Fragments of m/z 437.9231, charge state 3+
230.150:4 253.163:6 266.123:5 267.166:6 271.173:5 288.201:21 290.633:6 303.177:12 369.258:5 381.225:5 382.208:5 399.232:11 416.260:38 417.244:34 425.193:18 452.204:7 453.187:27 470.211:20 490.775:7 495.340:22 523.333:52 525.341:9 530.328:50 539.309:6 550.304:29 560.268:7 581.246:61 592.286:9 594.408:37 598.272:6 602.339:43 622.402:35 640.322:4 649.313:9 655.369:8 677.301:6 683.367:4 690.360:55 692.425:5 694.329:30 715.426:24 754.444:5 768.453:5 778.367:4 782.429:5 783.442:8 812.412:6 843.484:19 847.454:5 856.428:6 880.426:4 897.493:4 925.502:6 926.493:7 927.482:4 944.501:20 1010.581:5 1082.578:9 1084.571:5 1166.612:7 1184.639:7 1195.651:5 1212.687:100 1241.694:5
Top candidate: VIRPGVC(cam)LELR (confidence 0.99)
Formula: C57H102N18O15S | Intensity explained: 48% | Bonds covered: 8 of 10 | Taxon: Mus musculus | Order not fixed by the main ion series: P4-G5, L10-R11
Interpreted peaks: y2 = 288.201, y3 = 417.244, y4 = 530.328, y5 = 690.360, y9++ = 550.304, y10 = 1212.687, b3 = 369.258, b5 = 523.333, b6 = 622.402, b7 = 782.429, y2-NH3 = 271.173, y3-H2O = 399.232, y9-NH3 = 1082.578, y10-NH3 = 1195.651, b5-H2O++ = 253.163, a5 = 495.340, a6 = 594.408

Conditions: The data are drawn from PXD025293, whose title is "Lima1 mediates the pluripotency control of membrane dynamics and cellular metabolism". Source species: Mus musculus. The study examines the role of Lima1 in mouse embryos and pluripotent stem cells, including its control by the naive pluripotency circuit and its function in membrane blebbing and mitochondrial energetics. This proteomics dataset identifies potential Lima1 interactors by proximity-dependent biotinylation followed by enrichment of biotinylated peptides. Experimental condition: treatment: proximity-dependent biotinylation of Lima1 interactors; extract: anti-biotin antibody enrichment of biotinylated peptides. The protease used was trypsin. The mass spectrometer used for acquisition was timsTOF Pro. The software merged each recognised isotope cluster into one peak at charge 1.